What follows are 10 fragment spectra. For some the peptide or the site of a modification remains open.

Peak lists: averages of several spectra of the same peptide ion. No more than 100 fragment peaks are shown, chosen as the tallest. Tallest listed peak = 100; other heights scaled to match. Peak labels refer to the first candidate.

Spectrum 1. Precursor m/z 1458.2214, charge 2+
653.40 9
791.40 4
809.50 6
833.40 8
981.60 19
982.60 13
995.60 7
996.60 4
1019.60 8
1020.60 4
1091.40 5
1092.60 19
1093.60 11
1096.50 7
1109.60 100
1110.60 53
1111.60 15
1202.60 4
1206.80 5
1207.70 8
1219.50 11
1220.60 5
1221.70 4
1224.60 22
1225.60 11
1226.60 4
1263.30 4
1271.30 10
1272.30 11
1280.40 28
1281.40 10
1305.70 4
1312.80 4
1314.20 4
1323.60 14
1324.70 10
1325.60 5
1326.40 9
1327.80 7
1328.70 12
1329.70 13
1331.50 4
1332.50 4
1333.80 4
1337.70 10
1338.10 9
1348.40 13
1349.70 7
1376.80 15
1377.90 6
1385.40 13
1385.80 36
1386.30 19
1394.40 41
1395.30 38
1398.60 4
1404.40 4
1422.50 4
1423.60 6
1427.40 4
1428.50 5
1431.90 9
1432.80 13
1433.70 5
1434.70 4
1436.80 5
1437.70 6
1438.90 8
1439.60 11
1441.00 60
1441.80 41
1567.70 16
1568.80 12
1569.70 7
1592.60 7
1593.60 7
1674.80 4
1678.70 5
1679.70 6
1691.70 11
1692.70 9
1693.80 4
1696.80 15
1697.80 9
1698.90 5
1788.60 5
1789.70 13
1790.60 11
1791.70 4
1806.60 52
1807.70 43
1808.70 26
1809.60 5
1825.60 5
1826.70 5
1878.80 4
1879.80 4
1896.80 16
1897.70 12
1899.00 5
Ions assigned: {"653.40": "y6", "809.50": "y7", "995.60": "y8", "1109.60": "y9", "1224.60": "y10", "1323.60": "y11", "1567.70": "y13", "1696.80": "y14", "1896.80": "y16", "1337.70": "y23(2+)", "1394.40": "y24(2+)", "833.40": "b7", "1219.50": "b11", "1348.40": "b12", "1592.60": "b14", "1691.70": "b15", "1806.60": "b16", "791.40": "y7-H2O", "1091.40": "y9-H2O", "1305.70": "y11-H2O", "1437.70": "y12-NH3", "1678.70": "y14-H2O", "1679.70": "y14-NH3", "1878.80": "y16-H2O", "1202.60": "b11-NH3", "1331.50": "b12-NH3", "1674.80": "b15-NH3", "1788.60": "b16-H2O", "1789.70": "b16-NH3", "1280.40": "y22(2+) or b22(2+)", "1328.70": "b23(2+) or y23-H2O(2+)", "996.60": "y8 isotope", "1110.60": "y9 isotope", "1220.60": "b11 isotope", "1225.60": "y10 isotope", "1324.70": "y11 isotope", "1332.50": "b12-NH3 isotope", "1568.80": "y13 isotope", "1593.60": "b14 isotope", "1692.70": "b15 isotope", "1697.80": "y14 isotope", "1790.60": "b16-NH3 isotope", "1807.70": "b16 isotope", "1897.70": "y16 isotope"}
Candidate peptides: {"KLNFNSEGEAEELMVDNWRPAQPLK": 0.99}
Chemical formula: C128H199N35O41S; Bonds covered: 12 of 24; From protein: Carbonic anhydrase 2 (Ca2, P27139)

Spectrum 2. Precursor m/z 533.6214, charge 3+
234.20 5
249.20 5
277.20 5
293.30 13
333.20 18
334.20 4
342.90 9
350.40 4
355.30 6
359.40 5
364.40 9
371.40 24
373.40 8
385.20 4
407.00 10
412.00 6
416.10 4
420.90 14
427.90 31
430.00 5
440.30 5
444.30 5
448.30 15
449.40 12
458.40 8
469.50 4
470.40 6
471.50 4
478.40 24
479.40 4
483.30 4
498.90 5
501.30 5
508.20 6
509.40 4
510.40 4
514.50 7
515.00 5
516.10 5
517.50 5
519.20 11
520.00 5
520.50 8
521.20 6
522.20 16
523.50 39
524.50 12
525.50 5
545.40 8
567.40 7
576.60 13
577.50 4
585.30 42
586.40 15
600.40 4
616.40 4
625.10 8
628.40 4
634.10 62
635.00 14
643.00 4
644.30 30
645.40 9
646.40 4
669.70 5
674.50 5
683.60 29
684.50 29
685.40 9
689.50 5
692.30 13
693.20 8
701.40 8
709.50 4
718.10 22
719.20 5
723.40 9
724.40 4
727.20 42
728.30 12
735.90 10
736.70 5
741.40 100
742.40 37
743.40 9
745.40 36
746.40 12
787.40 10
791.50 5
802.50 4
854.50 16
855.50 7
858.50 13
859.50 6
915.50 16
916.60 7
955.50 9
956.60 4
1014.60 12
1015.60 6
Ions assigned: {"234.20": "y2", "333.20": "y3", "448.30": "y4", "585.30": "y5", "293.30": "y5(2+)", "342.90": "y6(2+)", "741.40": "y7", "371.40": "y7(2+)", "854.50": "y8", "427.90": "y8(2+)", "955.50": "y9", "478.40": "y9(2+)", "444.30": "b4", "545.40": "b5", "644.30": "b6", "745.40": "b7", "373.40": "b7(2+)", "858.50": "b8", "915.50": "b9", "458.40": "b9(2+)", "1014.60": "b10", "576.60": "b11(2+)", "634.10": "b12(2+)", "683.60": "b13(2+)", "727.20": "b14(2+)", "723.40": "y7-H2O", "364.40": "b7-H2O(2+)", "420.90": "b8-H2O(2+)", "718.10": "b14-H2O(2+)", "586.40": "y5 isotope", "645.40": "b6 isotope", "742.40": "y7 isotope", "746.40": "b7 isotope", "855.50": "y8 isotope", "859.50": "b8 isotope", "916.60": "b9 isotope", "956.60": "y9 isotope", "1015.60": "b10 isotope"}
Candidate peptides: {"GRETTVTLGVHDVSK": 0.99}
Chemical formula: C67H115N21O24; Bonds covered: 11 of 14; From protein: Mast cell protease 1 (Mcpt1, P09650)

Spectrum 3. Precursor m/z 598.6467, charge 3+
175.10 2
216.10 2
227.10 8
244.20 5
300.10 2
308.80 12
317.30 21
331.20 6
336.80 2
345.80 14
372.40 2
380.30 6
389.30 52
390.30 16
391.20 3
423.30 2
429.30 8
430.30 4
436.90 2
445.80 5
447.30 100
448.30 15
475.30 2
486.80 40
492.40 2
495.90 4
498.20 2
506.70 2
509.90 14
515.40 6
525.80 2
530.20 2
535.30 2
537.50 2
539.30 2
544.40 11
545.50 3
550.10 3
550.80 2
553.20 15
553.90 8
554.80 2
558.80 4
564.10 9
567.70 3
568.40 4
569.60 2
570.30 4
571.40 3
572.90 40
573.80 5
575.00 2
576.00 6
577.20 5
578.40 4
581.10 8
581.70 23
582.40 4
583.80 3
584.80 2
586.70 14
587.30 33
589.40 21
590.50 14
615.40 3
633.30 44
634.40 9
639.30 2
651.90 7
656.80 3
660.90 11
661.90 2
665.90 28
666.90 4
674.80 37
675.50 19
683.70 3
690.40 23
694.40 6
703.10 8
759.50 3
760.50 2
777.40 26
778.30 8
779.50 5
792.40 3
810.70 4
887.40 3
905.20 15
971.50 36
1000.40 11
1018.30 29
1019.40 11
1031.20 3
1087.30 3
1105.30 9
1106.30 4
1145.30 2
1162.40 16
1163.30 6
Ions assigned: {"175.10": "y1", "777.40": "y6", "553.20": "y9(2+)", "581.70": "y10(2+)", "389.30": "b3", "633.30": "b5", "317.30": "b5(2+)", "690.40": "b6", "345.80": "b6(2+)", "615.40": "b5-H2O", "390.30": "b3 isotope", "634.40": "b5 isotope", "778.30": "y6 isotope"}
Candidate peptides: {"LFQPFGVIDEC[+57.0215]TVLR": 0.80}

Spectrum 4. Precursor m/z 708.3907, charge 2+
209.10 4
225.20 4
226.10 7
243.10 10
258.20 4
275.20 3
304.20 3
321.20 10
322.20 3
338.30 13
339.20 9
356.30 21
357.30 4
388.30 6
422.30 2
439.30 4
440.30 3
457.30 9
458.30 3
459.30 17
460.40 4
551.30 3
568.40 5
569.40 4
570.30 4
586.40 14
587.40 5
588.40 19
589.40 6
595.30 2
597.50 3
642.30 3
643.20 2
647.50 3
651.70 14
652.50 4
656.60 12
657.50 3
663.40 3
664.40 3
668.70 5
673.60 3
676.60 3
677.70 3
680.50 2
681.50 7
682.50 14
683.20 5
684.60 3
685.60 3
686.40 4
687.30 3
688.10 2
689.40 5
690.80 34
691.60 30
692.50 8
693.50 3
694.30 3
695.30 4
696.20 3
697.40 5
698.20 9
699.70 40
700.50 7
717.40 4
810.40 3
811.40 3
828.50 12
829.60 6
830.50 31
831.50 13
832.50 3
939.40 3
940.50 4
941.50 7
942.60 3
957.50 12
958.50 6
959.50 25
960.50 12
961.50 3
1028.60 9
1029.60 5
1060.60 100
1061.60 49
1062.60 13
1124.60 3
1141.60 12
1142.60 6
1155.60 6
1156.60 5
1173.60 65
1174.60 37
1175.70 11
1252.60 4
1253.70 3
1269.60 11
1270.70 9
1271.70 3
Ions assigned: {"275.20": "y2", "388.30": "y3", "459.30": "y4", "588.40": "y5", "717.40": "y6", "830.50": "y7", "959.50": "y8", "1060.60": "y9", "1173.60": "y10", "651.70": "y11(2+)", "243.10": "b2", "356.30": "b3", "457.30": "b4", "586.40": "b5", "828.50": "b7", "957.50": "b8", "1028.60": "b9", "1141.60": "b10", "1269.60": "b11", "258.20": "y2-NH3", "941.50": "y8-H2O", "1155.60": "y10-H2O", "225.20": "b2-H2O", "226.10": "b2-NH3", "338.30": "b3-H2O", "439.30": "b4-H2O", "568.40": "b5-H2O", "681.50": "b6-H2O", "682.50": "b6-NH3", "810.40": "b7-H2O", "811.40": "b7-NH3", "940.50": "b8-NH3", "1124.60": "b10-NH3", "1252.60": "b11-NH3", "699.70": "precursor-H2O(2+)", "357.30": "b3 isotope", "458.30": "b4 isotope", "460.40": "y4 isotope", "589.40": "y5 isotope", "829.60": "b7 isotope", "831.50": "y7 isotope", "958.50": "b8 isotope", "960.50": "y8 isotope", "1029.60": "b9 isotope", "1061.60": "y9 isotope", "1142.60": "b10 isotope", "1174.60": "y10 isotope", "1253.70": "b11-NH3 isotope", "1270.70": "b11 isotope"}
Candidate peptides: {"NKLTELEEALQK": 0.99}
Chemical formula: C61H106N16O22; Bonds covered: 11 of 11; From protein: Keratin, type II cytoskeletal 5 (Krt5, Q6P6Q2)

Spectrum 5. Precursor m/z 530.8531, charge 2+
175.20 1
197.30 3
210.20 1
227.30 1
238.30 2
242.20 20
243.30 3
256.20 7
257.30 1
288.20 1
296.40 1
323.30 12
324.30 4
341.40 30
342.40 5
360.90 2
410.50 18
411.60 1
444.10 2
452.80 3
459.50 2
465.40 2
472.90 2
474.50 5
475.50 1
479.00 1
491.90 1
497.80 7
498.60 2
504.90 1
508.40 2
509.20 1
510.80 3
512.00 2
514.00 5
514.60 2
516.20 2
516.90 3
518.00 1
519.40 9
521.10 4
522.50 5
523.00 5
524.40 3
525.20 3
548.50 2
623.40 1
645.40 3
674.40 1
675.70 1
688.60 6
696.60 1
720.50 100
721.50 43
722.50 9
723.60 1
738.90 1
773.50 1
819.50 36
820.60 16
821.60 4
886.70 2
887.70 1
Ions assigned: {"524.40": "y4", "720.50": "y6", "360.90": "y6(2+)", "819.50": "y7", "410.50": "y7(2+)", "474.50": "y8(2+)", "242.20": "b2", "341.40": "b3", "323.30": "b3-H2O", "519.40": "b5-H2O", "721.50": "y6 isotope", "820.60": "y7 isotope"}
Candidate peptides: {"LKVPVHVIR": 0.99}
Chemical formula: C50H89N15O10; Bonds covered: 4 of 8; From protein: Polypeptide N-acetylgalactosaminyltransferase 1 (Galnt1, Q10473)

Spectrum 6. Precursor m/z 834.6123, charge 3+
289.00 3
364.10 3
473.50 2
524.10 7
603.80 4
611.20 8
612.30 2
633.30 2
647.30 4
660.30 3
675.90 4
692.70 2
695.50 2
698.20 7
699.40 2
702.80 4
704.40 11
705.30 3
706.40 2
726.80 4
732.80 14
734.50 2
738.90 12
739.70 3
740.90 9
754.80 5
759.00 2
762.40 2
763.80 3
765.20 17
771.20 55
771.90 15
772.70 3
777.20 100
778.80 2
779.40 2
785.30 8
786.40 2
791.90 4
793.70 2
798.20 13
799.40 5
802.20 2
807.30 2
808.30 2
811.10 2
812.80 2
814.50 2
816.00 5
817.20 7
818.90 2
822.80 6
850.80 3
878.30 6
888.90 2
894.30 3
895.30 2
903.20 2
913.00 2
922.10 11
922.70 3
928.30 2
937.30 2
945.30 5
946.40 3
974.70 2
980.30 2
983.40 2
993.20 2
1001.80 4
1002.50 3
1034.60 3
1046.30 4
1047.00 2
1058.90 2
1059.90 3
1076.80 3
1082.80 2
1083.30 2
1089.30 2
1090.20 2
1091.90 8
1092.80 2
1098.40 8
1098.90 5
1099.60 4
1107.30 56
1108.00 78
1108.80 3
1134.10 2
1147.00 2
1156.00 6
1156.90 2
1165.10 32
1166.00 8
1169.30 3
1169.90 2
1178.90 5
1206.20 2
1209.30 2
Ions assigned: {"364.10": "y3", "524.10": "y4", "611.20": "y5", "698.20": "y6", "785.30": "y7", "945.30": "y8", "1046.30": "y9", "647.30": "y11(2+)", "675.90": "y12(2+)", "704.40": "y13(2+)", "754.80": "y14(2+)", "798.20": "y15(2+)", "878.30": "y16(2+)", "922.10": "y17(2+)", "1001.80": "y18(2+)", "1058.90": "y19(2+)", "1107.30": "y20(2+)", "1165.10": "y21(2+)", "660.30": "b5", "1098.40": "b20(2+) or y20-H2O(2+)", "612.30": "y5 isotope", "786.40": "y7 isotope"}
Candidate peptides: {"[+42.0106]-MDPNC[+57.0215]SC[+57.0215]STGGSC[+57.0215]TC[+57.0215]SSSC[+57.0215]GC[+57.0215]K": 0.99}
Chemical formula: C88H144N30O41S7; Bonds covered: 18 of 21; From protein: Metallothionein-1 (Mt1, P02803)

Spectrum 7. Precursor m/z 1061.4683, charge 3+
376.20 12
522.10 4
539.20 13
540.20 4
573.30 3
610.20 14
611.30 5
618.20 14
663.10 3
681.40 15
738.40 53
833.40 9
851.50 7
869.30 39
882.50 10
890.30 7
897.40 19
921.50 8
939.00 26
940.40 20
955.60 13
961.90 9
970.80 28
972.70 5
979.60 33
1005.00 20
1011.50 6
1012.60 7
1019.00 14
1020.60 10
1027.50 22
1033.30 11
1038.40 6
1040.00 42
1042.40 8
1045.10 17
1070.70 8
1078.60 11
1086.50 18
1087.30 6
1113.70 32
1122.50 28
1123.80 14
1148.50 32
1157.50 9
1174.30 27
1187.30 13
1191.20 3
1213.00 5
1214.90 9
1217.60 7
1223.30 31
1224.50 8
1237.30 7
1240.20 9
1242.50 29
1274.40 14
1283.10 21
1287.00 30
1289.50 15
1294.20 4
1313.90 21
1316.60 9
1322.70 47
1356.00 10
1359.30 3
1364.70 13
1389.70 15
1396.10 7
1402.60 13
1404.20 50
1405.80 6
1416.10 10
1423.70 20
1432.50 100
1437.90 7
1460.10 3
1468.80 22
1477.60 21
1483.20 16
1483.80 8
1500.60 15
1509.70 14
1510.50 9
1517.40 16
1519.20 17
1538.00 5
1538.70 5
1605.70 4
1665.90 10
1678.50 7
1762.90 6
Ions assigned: {"376.20": "y4", "539.20": "y5", "610.20": "y6", "681.40": "y7", "738.40": "y8", "869.30": "y9", "940.40": "y10", "1027.50": "y11", "1174.30": "y12", "1665.90": "y17", "833.40": "y17(2+)", "897.40": "y19(2+)", "970.80": "y20(2+)", "1020.60": "y21(2+)", "1283.10": "y26(2+)", "1364.70": "y27(2+)", "1477.60": "y29(2+)", "618.20": "b5", "1086.50": "b9", "1242.50": "b11", "1389.70": "b12", "1517.40": "b14", "1762.90": "b17", "955.60": "b18(2+)", "1005.00": "b19(2+)", "1078.60": "b20(2+)", "1223.30": "b23(2+)", "1287.00": "b25(2+)", "1322.70": "b26(2+)", "1404.20": "b27(2+)", "1432.50": "b28(2+)", "1483.20": "b29(2+)", "851.50": "y9-H2O", "1402.60": "y14-H2O", "961.90": "y20-H2O(2+)", "1011.50": "y21-H2O(2+)", "1040.00": "y22-H2O(2+)", "1468.80": "y29-H2O(2+)", "1500.60": "b14-NH3", "1148.50": "b22-H2O(2+)", "1423.70": "b28-H2O(2+)", "1509.70": "b30-H2O(2+)", "1157.50": "b22(2+) or y12-NH3", "540.20": "y5 isotope", "611.30": "y6 isotope", "1087.30": "b9 isotope"}
Candidate peptides: {"NNPEYSSFFGVM[+15.9949]GASSAM[+15.9949]VFSAMGAAYGTAK": 0.99}
Chemical formula: C139H204N34O46S3; Bonds covered: 21 of 30; From protein: V-type proton ATPase 16 kDa proteolipid subunit c (Atp6v0c, P63081)

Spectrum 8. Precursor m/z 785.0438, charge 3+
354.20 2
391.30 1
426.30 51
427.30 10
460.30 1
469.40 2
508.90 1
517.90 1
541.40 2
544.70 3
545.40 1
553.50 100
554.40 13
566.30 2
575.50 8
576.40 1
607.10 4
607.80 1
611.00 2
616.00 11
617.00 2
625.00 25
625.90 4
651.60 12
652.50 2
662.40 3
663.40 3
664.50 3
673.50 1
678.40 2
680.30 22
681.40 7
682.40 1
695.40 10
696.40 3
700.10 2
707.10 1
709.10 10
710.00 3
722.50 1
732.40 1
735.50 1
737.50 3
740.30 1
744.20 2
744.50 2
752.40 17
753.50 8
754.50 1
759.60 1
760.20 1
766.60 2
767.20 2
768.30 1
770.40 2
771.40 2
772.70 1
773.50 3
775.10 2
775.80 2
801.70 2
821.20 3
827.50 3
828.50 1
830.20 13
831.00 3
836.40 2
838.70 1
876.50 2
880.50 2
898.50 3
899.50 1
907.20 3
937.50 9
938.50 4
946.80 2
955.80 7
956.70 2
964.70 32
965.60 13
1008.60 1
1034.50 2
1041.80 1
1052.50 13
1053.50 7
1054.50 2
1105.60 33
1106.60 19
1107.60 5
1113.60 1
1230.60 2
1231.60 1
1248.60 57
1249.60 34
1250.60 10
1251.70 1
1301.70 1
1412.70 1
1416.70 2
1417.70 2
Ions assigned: {"426.30": "y4", "695.40": "y7", "752.40": "y8", "880.50": "y9", "1105.60": "y12", "553.50": "y12(2+)", "651.60": "y14(2+)", "1052.50": "b11", "575.50": "b12(2+)", "1248.60": "b13", "625.00": "b13(2+)", "737.50": "b16(2+)", "830.20": "b18(2+)", "907.20": "b20(2+)", "964.70": "b21(2+)", "566.30": "b12-H2O(2+)", "1230.60": "b13-H2O", "616.00": "b13-H2O(2+)", "709.10": "y15(2+) or b15(2+)", "937.50": "y10 or b10", "427.30": "y4 isotope", "696.40": "y7 isotope", "753.50": "y8 isotope", "1053.50": "b11 isotope", "1106.60": "y12 isotope", "1231.60": "b13-H2O isotope", "1249.60": "b13 isotope"}
Candidate peptides: {"HGPVSAEGTTDPVPAGQGPGDPGPR": 0.99}
Chemical formula: C99H153N31O36; Bonds covered: 8 of 24

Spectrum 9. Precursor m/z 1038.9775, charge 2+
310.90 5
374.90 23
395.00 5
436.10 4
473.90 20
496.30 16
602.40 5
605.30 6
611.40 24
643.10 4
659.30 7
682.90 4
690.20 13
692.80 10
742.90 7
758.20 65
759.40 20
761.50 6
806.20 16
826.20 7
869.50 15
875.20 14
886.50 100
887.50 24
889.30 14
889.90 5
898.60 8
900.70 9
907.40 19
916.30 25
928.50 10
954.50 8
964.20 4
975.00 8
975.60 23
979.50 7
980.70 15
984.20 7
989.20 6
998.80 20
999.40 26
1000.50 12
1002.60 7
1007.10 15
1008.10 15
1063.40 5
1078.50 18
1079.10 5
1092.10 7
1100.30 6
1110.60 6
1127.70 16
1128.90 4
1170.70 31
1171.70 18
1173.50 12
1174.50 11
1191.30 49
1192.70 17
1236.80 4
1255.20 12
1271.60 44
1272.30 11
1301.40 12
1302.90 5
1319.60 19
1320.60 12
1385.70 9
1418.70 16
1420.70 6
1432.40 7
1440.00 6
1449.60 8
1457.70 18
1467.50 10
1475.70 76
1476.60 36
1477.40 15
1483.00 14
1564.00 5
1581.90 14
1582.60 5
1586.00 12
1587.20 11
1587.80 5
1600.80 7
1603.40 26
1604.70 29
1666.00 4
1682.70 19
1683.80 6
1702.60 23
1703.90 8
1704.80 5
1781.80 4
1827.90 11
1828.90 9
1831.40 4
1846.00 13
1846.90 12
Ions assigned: {"395.00": "y3", "496.30": "y4", "611.40": "y5", "758.20": "y6", "886.50": "y7", "999.40": "y8", "1170.70": "y10", "1271.60": "y11", "1418.70": "y12", "1475.70": "y13", "1702.60": "y15", "374.90": "b3", "602.40": "b5", "659.30": "b6", "806.20": "b7", "907.40": "b8", "964.20": "b9", "1078.50": "b10", "1191.30": "b11", "1319.60": "b12", "1581.90": "b14", "1682.70": "b15", "1846.00": "b16", "1457.70": "y13-H2O", "889.30": "b8-H2O", "1173.50": "b11-H2O", "1449.60": "b13-NH3", "1827.90": "b16-H2O", "887.50": "y7 isotope", "1000.50": "y8 isotope", "1171.70": "y10 isotope", "1320.60": "b12 isotope", "1476.60": "y13 isotope", "1683.80": "b15 isotope", "1828.90": "b16-H2O isotope", "1846.90": "b16 isotope"}
Candidate peptides: {"M[+15.9949]VQVQGM[+15.9949]TGNIQFDTYGR": 0.99}
Chemical formula: C87H137N25O30S2; Bonds covered: 13 of 17; From protein: Glutamate receptor 3 (Gria3, P19492)

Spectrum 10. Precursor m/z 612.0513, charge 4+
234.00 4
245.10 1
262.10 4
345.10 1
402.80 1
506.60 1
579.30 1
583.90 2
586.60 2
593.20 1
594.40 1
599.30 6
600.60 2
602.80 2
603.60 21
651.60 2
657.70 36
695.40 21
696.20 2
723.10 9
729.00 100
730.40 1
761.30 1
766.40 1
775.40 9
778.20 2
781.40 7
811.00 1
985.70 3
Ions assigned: {"603.60": "y12(2+)", "586.60": "y16(3+)", "985.70": "y18(2+)", "657.70": "y18(3+)", "695.40": "y19(3+)", "729.00": "y20(3+)", "262.10": "b2", "234.00": "a2", "723.10": "y20-H2O(3+) or y20-NH3(3+)"}
Candidate peptides: {"NFTIPDHDNWPVGAGDSSFIKK": 0.90}
Chemical formula: C111H161N29O34; Bonds covered: 5 of 21; From protein: Peroxisomal trans-2-enoyl-CoA reductase (Pecr, Q9WVK3)

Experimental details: Origin (species): Rattus norvegicus. Precursors were fragmented using CID. MS2 resolution: low (0.5 m/z tolerance).